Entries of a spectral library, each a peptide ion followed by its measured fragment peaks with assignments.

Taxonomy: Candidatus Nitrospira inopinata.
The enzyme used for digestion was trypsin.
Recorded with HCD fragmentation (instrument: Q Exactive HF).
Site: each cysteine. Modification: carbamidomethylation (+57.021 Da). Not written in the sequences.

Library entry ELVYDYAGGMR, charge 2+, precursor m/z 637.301
• (92.017, 16)
• (101.072, 6)
• (102.056, 10) a(1)
• (104.054, 9) Imm-M
• (110.072, 33)
• (112.087, 5) Imm-R-17
• (115.087, 5)
• (116.071, 20)
• (120.081, 19)
• (127.087, 19)
• (129.103, 20)
• (136.076, 69) Imm-Y
• (157.098, 7)
• (158.093, 6) y(1)-17
• (160.043, 5)
• (173.129, 12)
• (175.119, 39) y(1)
• (176.020, 8)
• (178.054, 19)
• (185.165, 6)
• (187.144, 4)
• (197.129, 18)
• (201.123, 7)
• (210.026, 6)
• (212.041, 4)
• (215.140, 100) a(2)
• (225.124, 16) b(2)-18
• (228.135, 5)
• (235.144, 13) internal VY-28
• (243.134, 82) b(2)
• (244.064, 20)
• (244.093, 6)
• (251.103, 5) internal YD-28
• (263.139, 4) internal VY
• (272.124, 6)
• (279.098, 9) internal YD
• (296.198, 8)
• (303.409, 4)
• (324.192, 11) b(3)-18
• (342.203, 8) b(3)
• (378.166, 8) internal VYD
• (403.175, 4) y(4)-17
• (404.226, 4)
• (420.203, 21) y(4)
• (474.214, 5) y(5)-17
• (491.240, 25) y(5)
• (530.306, 4)
• (568.340, 5)
• (594.347, 5)
• (607.326, 4)
• (615.351, 5)
• (615.861, 5)
• (624.384, 13)
• (628.347, 6)
• (645.328, 5)
• (654.304, 70) y(6)
• (762.916, 5)
• (769.331, 59) y(7)
• (774.368, 7)
• (819.458, 4)
• (845.412, 10)
• (855.469, 5)
• (932.394, 90) y(8)
• (1031.463, 37) y(9)
Conf.: firm